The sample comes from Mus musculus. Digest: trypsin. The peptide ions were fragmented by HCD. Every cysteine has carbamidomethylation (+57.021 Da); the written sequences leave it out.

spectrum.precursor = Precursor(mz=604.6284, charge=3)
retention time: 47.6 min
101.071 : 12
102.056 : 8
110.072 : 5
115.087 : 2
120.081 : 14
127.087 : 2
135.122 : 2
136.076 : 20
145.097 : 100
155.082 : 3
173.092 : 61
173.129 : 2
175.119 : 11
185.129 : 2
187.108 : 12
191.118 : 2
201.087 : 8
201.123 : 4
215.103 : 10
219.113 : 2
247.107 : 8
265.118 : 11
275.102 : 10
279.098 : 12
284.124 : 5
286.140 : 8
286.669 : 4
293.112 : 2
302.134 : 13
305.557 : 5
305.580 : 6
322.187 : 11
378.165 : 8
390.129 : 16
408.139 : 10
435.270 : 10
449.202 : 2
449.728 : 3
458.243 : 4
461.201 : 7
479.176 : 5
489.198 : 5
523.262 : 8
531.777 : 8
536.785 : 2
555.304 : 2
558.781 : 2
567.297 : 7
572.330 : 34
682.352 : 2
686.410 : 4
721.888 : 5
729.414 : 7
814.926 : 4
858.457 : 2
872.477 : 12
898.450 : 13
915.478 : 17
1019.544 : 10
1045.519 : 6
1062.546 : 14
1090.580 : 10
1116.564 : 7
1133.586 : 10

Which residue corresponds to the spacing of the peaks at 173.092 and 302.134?
They sit 129.042 apart, and that matches glutamate (E) (residue mass 129.043).

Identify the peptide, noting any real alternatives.
1. TAEYDVAFGER(+0.98)HLFR (highly likely)

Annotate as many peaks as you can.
[(102.056, "E immonium"), (110.072, "H immonium"), (120.081, "F immonium"), (136.076, "Y immonium"), (145.097, "a2"), (155.082, "b2-H2O"), (173.092, "b2"), (175.119, "y1"), (187.108, "internal DV-CO"), (191.118, "internal AF-CO"), (201.087, "internal AE"), (215.103, "internal DV"), (219.113, "internal AF"), (265.118, "internal EY-CO"), (275.102, "internal EY-H2O"), (279.098, "internal YD"), (284.124, "b3-H2O"), (286.140, "internal DVA"), (286.669, "y4++"), (293.112, "internal EY"), (302.134, "b3"), (322.187, "y2"), (378.165, "internal YDV"), (390.129, "internal EYD-H2O"), (408.139, "internal EYD"), (435.270, "y3"), (449.202, "internal YDVA"), (449.728, "y7-NH3++"), (458.243, "y7++"), (479.176, "internal AEYD"), (523.262, "y8-NH3++"), (531.777, "y8++"), (555.304, "y4-NH3"), (558.781, "y9-NH3++"), (567.297, "y9++"), (572.330, "y4"), (729.414, "y5"), (858.457, "y6"), (898.450, "y7-NH3"), (915.478, "y7"), (1045.519, "y8-NH3"), (1062.546, "y8"), (1116.564, "y9-NH3"), (1133.586, "y9")]